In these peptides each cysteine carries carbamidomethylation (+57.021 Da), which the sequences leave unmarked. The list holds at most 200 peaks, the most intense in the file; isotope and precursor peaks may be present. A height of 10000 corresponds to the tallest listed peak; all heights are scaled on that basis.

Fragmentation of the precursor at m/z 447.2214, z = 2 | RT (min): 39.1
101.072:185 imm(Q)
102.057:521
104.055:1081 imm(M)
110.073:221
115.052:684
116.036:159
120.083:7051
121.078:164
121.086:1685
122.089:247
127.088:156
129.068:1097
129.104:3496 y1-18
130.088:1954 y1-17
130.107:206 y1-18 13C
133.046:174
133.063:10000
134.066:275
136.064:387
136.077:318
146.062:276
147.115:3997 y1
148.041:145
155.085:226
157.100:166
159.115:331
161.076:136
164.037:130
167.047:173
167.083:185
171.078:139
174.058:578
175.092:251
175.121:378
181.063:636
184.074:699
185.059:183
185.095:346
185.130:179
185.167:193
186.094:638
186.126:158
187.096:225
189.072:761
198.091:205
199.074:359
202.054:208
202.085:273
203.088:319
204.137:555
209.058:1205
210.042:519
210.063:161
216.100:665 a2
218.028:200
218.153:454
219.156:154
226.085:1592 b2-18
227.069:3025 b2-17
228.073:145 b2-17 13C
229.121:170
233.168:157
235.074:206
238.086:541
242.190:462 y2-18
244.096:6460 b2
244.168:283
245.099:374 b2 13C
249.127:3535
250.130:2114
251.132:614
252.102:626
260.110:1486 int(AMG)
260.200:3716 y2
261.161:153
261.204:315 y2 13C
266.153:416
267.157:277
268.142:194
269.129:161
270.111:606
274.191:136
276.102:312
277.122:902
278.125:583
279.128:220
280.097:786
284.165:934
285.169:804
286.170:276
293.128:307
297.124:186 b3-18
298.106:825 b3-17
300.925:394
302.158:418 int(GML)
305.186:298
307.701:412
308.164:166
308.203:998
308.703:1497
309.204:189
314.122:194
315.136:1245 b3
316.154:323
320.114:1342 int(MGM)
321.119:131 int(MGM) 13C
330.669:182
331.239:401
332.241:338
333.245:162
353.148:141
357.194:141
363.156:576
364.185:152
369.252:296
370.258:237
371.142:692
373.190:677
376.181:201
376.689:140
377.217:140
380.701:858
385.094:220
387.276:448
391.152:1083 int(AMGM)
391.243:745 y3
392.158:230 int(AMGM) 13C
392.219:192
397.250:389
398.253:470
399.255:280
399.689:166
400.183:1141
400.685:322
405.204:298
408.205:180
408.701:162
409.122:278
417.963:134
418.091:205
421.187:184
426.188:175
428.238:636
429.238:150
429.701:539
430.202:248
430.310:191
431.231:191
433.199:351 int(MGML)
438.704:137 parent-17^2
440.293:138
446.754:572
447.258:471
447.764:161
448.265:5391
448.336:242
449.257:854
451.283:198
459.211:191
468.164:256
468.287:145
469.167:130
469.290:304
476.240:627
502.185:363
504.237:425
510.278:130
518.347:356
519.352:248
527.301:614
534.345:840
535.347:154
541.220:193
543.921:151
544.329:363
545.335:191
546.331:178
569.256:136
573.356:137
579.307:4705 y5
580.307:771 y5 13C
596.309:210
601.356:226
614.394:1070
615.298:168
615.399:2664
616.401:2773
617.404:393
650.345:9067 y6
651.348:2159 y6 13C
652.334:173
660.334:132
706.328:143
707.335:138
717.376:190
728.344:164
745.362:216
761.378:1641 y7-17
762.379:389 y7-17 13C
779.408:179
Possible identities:
1. DQAMGMLK (very high, 98%)
Mass error: +15.2 ppm
Share of listed intensity explained: 38%
Bonds covered: 5 of 7
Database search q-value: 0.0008
Observed mass: 892.428 Da

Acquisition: Conditions of this sample: material: bacterial cells; medium: meat simulation medium; time: exponential growth phase. Protease used: trypsin. Fragmentation was carried out by HCD, with Q Exactive HF-X as the instrument.